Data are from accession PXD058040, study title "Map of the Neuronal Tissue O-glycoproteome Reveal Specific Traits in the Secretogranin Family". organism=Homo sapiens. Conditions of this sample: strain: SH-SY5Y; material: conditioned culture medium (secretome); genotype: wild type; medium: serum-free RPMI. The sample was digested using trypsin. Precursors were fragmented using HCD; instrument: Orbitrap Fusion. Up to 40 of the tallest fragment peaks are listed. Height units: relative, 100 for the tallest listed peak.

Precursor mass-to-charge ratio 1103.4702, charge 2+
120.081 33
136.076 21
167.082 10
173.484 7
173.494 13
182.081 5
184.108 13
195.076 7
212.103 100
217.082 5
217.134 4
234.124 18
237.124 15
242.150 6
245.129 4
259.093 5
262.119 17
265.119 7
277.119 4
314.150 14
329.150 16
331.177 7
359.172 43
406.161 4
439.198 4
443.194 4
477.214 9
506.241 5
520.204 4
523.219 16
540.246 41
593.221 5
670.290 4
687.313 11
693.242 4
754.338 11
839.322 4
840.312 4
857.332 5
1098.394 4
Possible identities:
  TYSEDNFEELQYFPNFY (90%)
Error: +2.0 ppm; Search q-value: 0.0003; Peptide ends: one end was not made by the enzyme; Residues whose order the peaks leave open: T1-Y2, S3-F7, E8-Y12
Marked peaks:
120.08 imm F
136.08 imm Y
182.08 y1
237.12 a2
265.12 b2
329.15 y2
359.17 internal FPN
406.16 internal FEE
439.20 internal QYF
443.19 y3
506.24 internal FPNF
520.20 internal NFEE
523.22 y4-NH3
540.25 y4
670.29 y5-NH3
687.31 y5
693.24 b6-NH3
839.32 b7-H2O
840.31 b7-NH3
857.33 b7
1098.39 b9-NH3